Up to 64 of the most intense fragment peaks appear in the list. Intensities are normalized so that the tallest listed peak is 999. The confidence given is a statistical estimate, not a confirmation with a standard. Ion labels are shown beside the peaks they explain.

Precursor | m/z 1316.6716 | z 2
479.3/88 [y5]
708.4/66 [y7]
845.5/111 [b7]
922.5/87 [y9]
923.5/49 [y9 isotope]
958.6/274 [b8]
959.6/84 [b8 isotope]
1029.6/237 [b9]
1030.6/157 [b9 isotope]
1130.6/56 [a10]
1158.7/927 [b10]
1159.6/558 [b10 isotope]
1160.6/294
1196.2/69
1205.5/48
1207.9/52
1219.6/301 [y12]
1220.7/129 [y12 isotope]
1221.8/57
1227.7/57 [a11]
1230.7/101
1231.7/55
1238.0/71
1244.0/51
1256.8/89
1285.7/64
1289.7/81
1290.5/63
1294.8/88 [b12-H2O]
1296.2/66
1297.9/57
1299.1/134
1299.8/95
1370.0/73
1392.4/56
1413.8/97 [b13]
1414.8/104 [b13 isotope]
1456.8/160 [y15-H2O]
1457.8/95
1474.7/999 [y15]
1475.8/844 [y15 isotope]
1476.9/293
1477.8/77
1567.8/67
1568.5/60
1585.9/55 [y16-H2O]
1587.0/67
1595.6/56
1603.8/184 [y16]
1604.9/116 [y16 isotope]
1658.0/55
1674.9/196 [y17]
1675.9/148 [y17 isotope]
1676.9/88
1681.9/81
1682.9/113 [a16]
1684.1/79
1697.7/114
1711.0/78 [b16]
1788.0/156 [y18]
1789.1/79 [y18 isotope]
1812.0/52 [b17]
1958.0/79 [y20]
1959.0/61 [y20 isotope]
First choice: YHNLFGLLAEPGTPSITLNDSSTGK (probable)
Mods: none; Formula: C117H182N30O39; Mass error: +4.0 ppm; Matched intensity: 71%; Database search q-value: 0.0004; From protein: Glucosaminidase domain-containing protein (lytG, R4Z8D7); Residues: 88-112; Protein's organism: Streptococcus agalactiae; Observed mass: 2631.329 Da; Order not fixed by the main ion series: Y1-F5, G6-L7, P11-T13, P14-I16, N19-D20, S21-K25

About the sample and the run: Species in the dataset: Streptococcus agalactiae FSL S3-026 and Streptococcus dysgalactiae subsp. equisimilis SK1249. Enzyme used for proteolysis: trypsin. Fragment masses are of low resolution, good to about 0.5 m/z.